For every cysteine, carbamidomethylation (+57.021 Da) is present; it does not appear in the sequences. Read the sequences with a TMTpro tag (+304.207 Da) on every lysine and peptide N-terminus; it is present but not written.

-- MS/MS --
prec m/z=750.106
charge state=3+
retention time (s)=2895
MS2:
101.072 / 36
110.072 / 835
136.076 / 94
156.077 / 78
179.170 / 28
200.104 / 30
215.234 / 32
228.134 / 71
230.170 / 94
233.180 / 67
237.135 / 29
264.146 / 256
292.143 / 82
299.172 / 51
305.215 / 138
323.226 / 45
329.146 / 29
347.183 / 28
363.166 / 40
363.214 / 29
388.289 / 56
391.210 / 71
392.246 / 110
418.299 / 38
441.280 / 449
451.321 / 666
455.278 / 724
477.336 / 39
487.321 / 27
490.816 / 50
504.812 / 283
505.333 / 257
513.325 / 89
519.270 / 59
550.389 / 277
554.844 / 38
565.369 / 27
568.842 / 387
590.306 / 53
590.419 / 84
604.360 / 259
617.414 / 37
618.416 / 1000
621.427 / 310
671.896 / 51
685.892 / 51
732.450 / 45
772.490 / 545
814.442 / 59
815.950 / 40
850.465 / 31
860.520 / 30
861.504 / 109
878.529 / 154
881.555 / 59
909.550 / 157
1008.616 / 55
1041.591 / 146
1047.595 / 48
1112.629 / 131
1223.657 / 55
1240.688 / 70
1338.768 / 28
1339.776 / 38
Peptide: SLLPGHVQAYQEAVK (confidence 0.99)
Modified residues: only the fixed ones | Chemical formula: C90[13C]14H168N22[15N]4O28 | Matched intensity: 82% | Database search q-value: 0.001 | Stretches of unproven order: P4-G5, Q11-E12
Fragment matches: 451.321 is y1, 550.389 is y2, 621.427 is y3, 878.529 is y5, 1041.591 is y6, 1112.629 is y7, 1240.688 is y8, 815.950 is y12++, 392.246 is b1, 505.333 is b2, 618.416 is b3, 772.490 is b5, 909.550 is b6, 455.278 is b6++, 1008.616 is b7, 504.812 is b7++, 568.842 is b8++, 604.360 is b9++, 685.892 is b10++, 814.442 is b12++, 860.520 is y5-H2O, 861.504 is y5-NH3, 1223.657 is y8-NH3, 487.321 is b2-H2O, 477.336 is a2, 590.419 is a3, 881.555 is a6, 200.104 is internal QA, 228.134 is internal VQ, 237.135 is internal HV, 292.143 is internal PGH, 299.172 is internal VQA, 329.146 is internal QEA, 363.166 is internal QAY, 391.210 is internal PGHV, 519.270 is internal PGHVQ, 590.306 is internal PGHVQA, 101.072 is imm. Q, 110.072 is imm. H, 136.076 is imm. Y, 305.215 is whole tag

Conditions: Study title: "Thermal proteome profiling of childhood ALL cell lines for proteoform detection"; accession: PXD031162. Organism(s): Homo sapiens. Conditions of this sample: material: cells; health: childhood B cell precursor acute lymphoblastic leukemia; extract: soluble protein after heat treatment; fraction: 55. The enzyme used for digestion was trypsin. Fragmentation: HCD; instrument: Q Exactive HF.